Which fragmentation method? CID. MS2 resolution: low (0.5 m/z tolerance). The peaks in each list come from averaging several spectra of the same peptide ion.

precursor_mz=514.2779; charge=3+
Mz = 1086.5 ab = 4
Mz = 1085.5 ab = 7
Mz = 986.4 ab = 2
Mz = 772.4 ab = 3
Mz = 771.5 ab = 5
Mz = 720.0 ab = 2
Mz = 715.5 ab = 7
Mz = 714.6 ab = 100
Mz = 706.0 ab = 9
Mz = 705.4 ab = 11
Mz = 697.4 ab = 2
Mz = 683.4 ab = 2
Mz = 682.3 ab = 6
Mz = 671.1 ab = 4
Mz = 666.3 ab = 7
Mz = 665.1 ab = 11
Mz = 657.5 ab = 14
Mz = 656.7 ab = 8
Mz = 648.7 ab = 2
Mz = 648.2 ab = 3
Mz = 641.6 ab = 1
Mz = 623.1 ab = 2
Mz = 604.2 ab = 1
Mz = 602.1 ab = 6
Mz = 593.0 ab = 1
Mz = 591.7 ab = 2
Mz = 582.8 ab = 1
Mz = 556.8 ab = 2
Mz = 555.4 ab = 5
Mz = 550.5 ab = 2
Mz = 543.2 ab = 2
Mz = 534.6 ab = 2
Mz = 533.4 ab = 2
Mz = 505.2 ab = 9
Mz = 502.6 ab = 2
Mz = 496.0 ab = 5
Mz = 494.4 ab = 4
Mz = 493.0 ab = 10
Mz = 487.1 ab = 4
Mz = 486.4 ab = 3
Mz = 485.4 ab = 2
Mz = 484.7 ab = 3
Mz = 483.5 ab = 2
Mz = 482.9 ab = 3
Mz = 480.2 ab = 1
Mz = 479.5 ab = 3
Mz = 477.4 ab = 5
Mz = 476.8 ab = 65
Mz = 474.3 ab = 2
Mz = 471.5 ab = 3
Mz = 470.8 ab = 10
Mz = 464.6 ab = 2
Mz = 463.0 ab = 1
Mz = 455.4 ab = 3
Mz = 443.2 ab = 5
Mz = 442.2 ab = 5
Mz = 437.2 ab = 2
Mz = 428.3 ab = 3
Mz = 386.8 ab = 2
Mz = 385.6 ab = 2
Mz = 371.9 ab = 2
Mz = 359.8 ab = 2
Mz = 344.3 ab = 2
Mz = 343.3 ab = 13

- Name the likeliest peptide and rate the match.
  {"IPQHFM[+15.9949]DTLVPVK": "99%"}

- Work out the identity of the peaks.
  {"y3": 343.3, "y12-H2O 3+": 470.8, "y12 3+": 476.8, "b9 2+": 550.5, "y5": 555.4, "y12-H2O 2+": 705.4, "y12 2+": 714.6, "y7": 771.5, "y7 13C": 772.4, "b8": 986.4}

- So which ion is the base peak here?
  m/z 714.6, ion y12 2+, the last 12 residues (PQHFMDTLVPVK), charge 2+.